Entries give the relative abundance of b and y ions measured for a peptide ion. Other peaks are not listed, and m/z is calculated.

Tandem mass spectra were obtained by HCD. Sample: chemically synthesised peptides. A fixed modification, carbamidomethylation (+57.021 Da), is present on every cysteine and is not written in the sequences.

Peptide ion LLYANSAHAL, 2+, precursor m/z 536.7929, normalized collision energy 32
132.102	63	y1+
203.139	24	y2+
227.175	620	b2+
340.198	605	y3+
390.239	72	b3+
411.235	117	y4+
423.709	49	y8++
461.276	11	b4+
480.251	16	y9++
498.267	150	y5+
575.319	49	b5+
612.310	389	y6+
683.347	574	y7+
846.410	999	y8+
959.495	138	y9+

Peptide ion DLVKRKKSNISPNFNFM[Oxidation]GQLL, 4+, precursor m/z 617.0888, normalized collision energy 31
132.102	999	y1+
229.118	93	b2+
245.186	270	y2+
423.926	172	b11+++
456.277	106	b12+++
456.282	106	b4+
494.291	112	b13+++
535.327	30	b9++
543.314	111	b14+++
581.328	254	b15+++
591.870	133	b10++
612.383	30	b5+
630.351	193	b16+++
635.385	486	b11++
679.363	227	b17+++
698.370	207	b18+++
724.370	45	y6+
740.933	561	b13++
741.056	187	b19+++
746.412	64	y19+++
778.751	92	b20+++
814.468	282	b14++
871.489	390	b15++
945.023	306	b16++
1018.541	53	b17++
1111.081	71	b19++

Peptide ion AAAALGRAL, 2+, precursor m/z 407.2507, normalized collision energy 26
132.102	23	y1+
143.081	625	b2+
203.139	15	y2+
214.119	489	b3+
265.176	119	y5++
285.156	212	b4+
300.695	48	y6++
336.214	47	y7++
359.240	25	y3+
371.732	12	y8++
398.240	60	b5+
416.262	847	y4+
529.346	999	y5+
600.383	837	y6+
611.362	15	b7+
671.420	948	y7+
682.399	17	b8+
742.457	78	y8+

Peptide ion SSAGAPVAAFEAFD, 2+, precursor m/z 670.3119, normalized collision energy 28
134.045	158	y1+
175.071	102	b2+
281.113	999	y2+
303.130	69	b4+
352.150	167	y3+
374.167	459	b5+
570.288	193	b7+
628.261	162	y5+
641.325	250	b8+
712.362	294	b9+
859.431	91	b10+
966.457	363	y9+
988.473	241	b11+
1059.510	499	b12+

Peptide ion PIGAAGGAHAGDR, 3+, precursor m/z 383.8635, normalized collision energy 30
175.119	339	y1+
211.144	152	b2+
268.166	85	b3+
278.135	488	y5++
290.146	20	y2+
313.654	102	y6++
339.203	40	b4+
342.165	198	y7++
347.167	294	y3+
366.693	17	b9++
370.675	710	y8++
406.194	999	y9++
410.240	15	b5+
418.204	686	y4+
441.712	291	y10++
467.261	8	b6+
470.223	719	y11++
524.283	19	b7+
526.765	91	y12++
555.263	390	y5+
595.320	18	b8+
626.300	118	y6+
683.322	197	y7+
740.343	582	y8+
811.381	279	y9+
882.418	48	y10+
939.439	106	y11+

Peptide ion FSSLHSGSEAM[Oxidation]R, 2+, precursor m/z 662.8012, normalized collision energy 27
175.119	56	y1+
235.108	63	b2+
322.140	154	b3+
393.191	86	y3+
435.224	20	b4+
445.693	814	y8++
502.228	182	b10++
502.235	182	y9++
522.234	28	y4+
545.751	504	y10++
572.283	420	b5+
589.267	330	y11++
609.266	50	y5+
659.315	216	b6+
666.288	403	y6+
753.320	999	y7+
890.378	639	y8+
932.411	76	b9+
1003.448	99	b10+
1003.463	99	y9+
1090.495	63	y10+

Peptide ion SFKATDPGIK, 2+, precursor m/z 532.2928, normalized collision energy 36
147.113	87	y1+
235.108	24	b2+
260.197	51	y2+
317.218	63	y3+
363.203	21	b3+
414.271	999	y4+
434.240	95	b4+
488.777	4	y9++
529.298	15	y5+
535.287	22	b5+
630.346	51	y6+
650.314	106	b6+
701.383	187	y7+
804.389	38	b8+
829.478	91	y8+
917.473	10	b9+

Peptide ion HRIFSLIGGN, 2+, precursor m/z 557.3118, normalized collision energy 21
133.061	352	y1+
190.082	147	y2+
247.104	632	y3+
294.167	109	b2+
360.188	263	y4+
377.722	176	b6++
407.251	20	b3+
434.264	652	b7++
462.774	423	b8++
473.272	60	y5+
491.285	761	b9++
554.320	204	b4+
560.304	115	y6+
641.352	62	b5+
707.372	22	y7+
754.436	497	b6+
820.456	77	y8+
867.520	999	b7+
924.541	231	b8+
976.557	25	y9+
981.563	325	b9+

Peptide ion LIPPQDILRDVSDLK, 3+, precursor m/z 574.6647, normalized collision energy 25
147.113	8	y1+
227.175	121	b2+
260.197	118	y2+
324.228	2	b3+
529.814	6	y9++
561.324	2	y5+
587.327	2	y10++
651.357	6	y11++
676.351	3	y6+
699.883	68	y12++
748.409	999	y13++

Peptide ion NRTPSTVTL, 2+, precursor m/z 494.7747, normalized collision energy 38
132.102	397	y1+
233.150	903	y2+
235.130	9	b4++
271.151	151	b2+
329.169	16	b6++
372.199	233	b3+
378.704	10	b7++
429.227	50	b8++
469.252	5	b4+
556.284	205	b5+
657.331	999	b6+
756.400	398	b7+
857.448	72	b8+

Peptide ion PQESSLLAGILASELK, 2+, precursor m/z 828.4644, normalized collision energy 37
147.113	772	y1+
226.119	414	b2+
260.197	487	y2+
476.271	669	y4+
547.309	782	y5+
660.393	671	y6+
830.498	884	y8+
901.535	999	y9+
1014.619	696	y10+
1127.703	275	y11+
1301.767	392	y13+
1430.810	203	y14+